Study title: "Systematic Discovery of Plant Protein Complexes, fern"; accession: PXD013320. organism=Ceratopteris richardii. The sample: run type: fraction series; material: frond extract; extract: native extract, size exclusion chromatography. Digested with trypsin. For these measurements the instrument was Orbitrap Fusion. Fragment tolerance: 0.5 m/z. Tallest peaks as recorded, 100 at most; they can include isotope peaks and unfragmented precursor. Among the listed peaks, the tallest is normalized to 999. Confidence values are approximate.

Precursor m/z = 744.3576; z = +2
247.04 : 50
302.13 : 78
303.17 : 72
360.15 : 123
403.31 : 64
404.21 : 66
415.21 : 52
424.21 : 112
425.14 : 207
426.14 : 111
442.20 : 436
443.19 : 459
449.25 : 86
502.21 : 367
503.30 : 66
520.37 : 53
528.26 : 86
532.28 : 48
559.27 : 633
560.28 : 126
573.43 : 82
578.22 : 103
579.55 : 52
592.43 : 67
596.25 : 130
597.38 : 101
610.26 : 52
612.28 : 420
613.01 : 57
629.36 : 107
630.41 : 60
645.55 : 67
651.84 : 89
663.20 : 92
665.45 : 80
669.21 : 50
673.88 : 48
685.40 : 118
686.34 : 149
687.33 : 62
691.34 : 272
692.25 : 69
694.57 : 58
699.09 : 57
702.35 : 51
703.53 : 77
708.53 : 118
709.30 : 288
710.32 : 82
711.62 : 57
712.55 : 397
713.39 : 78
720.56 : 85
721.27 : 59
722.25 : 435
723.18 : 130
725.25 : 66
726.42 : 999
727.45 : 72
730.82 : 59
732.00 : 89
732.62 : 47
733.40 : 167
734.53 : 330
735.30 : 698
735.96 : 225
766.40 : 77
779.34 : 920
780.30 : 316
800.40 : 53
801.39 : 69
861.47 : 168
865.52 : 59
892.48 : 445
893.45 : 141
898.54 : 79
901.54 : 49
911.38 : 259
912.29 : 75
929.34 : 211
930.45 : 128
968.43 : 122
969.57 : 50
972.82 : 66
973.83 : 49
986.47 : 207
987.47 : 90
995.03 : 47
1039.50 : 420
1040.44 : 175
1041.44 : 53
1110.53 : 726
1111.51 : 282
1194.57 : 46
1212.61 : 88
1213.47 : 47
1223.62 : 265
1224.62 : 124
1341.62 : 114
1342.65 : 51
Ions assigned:
502.21	y4
559.27	y5
722.25	y6
779.34	y7
892.48	y8
1039.50	y9
520.37	y9²⁺
1110.53	y10
1223.62	y11
612.28	y11²⁺
449.25	b4
596.25	b5
709.30	b6
766.40	b7
929.34	b8
986.47	b9
1212.61	b11
1341.62	b12
247.04	b2-H2O
360.15	b3-H2O
578.22	b5-H2O
691.34	b6-H2O
911.38	b8-H2O
968.43	b9-H2O
1194.57	b11-H2O
735.30	precursor-H2O²⁺
503.30	y4 isotope
560.28	y5 isotope
692.25	b6-H2O isotope
710.32	b6 isotope
723.18	y6 isotope
780.30	y7 isotope
893.45	y8 isotope
912.29	b8-H2O isotope
930.45	b8 isotope
969.57	b9-H2O isotope
987.47	b9 isotope
1040.44	y9 isotope
1111.51	y10 isotope
1213.47	b11 isotope
1224.62	y11 isotope
1342.65	b12 isotope
Proposed peptide: YTIAM(+15.99)LGYGPEEK
Confidence: 0.99
Molecular formula: C67H102N14O22S
Explained intensity: 58%
Bond coverage: 10 of 12
Protein: Lactoylglutathione lyase (KP509_04G088800, A0A8T2V280)
Protein positions: 273-285
Precursor neutral mass: 1486.701 Da
Stretches of unproven order: Y1-T2, P10-E11